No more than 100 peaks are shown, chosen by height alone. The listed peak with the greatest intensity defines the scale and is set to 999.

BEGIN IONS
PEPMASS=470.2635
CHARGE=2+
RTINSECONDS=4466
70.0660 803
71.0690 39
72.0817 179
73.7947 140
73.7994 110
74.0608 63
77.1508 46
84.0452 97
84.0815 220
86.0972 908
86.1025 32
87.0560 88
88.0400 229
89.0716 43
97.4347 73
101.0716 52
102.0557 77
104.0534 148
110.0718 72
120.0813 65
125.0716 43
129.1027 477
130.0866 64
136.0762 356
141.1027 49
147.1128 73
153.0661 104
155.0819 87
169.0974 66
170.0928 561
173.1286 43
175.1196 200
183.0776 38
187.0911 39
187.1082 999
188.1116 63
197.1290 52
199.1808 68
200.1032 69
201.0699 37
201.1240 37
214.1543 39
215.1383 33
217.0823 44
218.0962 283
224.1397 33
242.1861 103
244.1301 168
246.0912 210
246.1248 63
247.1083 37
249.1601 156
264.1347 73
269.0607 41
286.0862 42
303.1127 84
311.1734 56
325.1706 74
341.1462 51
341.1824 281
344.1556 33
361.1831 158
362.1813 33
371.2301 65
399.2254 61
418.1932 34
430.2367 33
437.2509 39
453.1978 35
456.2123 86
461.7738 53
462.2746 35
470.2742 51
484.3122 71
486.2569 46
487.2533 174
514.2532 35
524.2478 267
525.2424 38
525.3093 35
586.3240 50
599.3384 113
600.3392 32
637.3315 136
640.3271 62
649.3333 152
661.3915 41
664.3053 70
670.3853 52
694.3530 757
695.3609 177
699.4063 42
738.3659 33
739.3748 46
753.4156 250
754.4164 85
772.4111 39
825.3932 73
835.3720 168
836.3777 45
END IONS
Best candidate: LKELDPGPA
ID confidence: 99%
Close rivals: none
Mods: none | Calculated mass: 938.5073 Da | Precursor error: +5.5 ppm | Share of listed intensity explained: 38% | Backbone bonds with an ion: 6 of 8 | Neutral mass: 938.512 Da | Order taken from the database: L1-K2, P8-A9
Fragment matches: 70.0660 imm(P), 71.0690 imm(P) 13C, 84.0452 imm(E-H2O), 84.0815 imm(K-NH3), 86.0972 imm(L/I), 88.0400 imm(D), 102.0557 imm(E), 169.0974 y2-H2O, 187.1082 y2, 188.1116 y2 13C, 242.1861 b2, 244.1301 y3, 341.1824 y4, 371.2301 b3, 456.2123 y5, 484.3122 b4, 486.2569 internal KELD, 599.3384 b5, 600.3392 b5 13C, 753.4156 b7, 754.4164 b7 13C

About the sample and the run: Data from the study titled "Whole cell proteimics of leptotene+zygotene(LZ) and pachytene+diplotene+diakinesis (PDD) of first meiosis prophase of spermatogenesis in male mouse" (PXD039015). The origin of the sample is Mus musculus. The proteins had been digested by trypsin. Instrument used: Q Exactive Plus. Fragmentation used: HCD.